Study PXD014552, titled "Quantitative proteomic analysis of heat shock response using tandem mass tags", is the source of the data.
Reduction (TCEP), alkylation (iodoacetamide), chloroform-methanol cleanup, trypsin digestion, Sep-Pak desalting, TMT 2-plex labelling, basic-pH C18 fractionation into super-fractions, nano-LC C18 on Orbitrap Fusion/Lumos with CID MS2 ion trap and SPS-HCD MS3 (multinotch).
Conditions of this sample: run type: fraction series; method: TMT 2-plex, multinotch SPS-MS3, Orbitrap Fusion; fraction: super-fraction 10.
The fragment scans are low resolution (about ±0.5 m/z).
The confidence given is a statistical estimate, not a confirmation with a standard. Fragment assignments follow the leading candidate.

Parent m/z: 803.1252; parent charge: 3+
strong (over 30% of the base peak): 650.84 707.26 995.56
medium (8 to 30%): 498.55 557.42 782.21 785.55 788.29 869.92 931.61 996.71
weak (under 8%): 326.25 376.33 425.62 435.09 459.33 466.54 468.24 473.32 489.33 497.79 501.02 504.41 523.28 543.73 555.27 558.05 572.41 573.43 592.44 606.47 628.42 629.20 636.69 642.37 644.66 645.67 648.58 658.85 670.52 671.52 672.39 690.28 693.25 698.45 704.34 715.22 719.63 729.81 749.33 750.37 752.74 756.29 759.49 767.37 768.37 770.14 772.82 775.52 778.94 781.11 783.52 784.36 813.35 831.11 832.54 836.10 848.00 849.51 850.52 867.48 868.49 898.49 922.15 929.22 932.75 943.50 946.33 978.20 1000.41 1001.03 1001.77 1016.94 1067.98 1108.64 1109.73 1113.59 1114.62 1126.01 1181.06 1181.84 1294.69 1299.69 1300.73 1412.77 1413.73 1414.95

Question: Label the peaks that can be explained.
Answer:
- 707.26: b10++
- 650.84: b9++
- 995.56: y6+
- 996.71: y6+ M+1
- 498.55: y6++
- 788.29: y11++
- 557.42: b8++
- 869.92: b13++
- 1413.73: b10+ M+1
- 1412.77: b10+
- 670.52: y3+
- 523.28: y2+
- 783.52: y4+
- 1113.59: b8+
- 376.33: y1+
- 501.02: b7++
- 1299.69: b9+
- 1108.64: y7+
- 1300.73: b9+ M+1
- 832.54: b5+
- 1109.73: y7+ M+1
- 671.52: y3+ M+1
- 784.36: y4+ M+1

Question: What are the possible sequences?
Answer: {"[+229.1629]-ARDLFPALWIPDLFM[+15.9949]K[+229.1629]": "high"}

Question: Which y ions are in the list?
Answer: y1, y2, y3, y4, y6, y7 and y11.

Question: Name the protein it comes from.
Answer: Ribonucleoside-diphosphate reductase large chain 1 (RNR1, P21524), residues 325 to 340 (shared; other genes: 1).

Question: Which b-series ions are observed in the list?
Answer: b5, b7, b8, b9, b10 and b13.

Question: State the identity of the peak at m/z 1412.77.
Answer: Peak m/z 1412.77 -> b10+: the first 10 residues (ARDLFPALWI), charge 1+.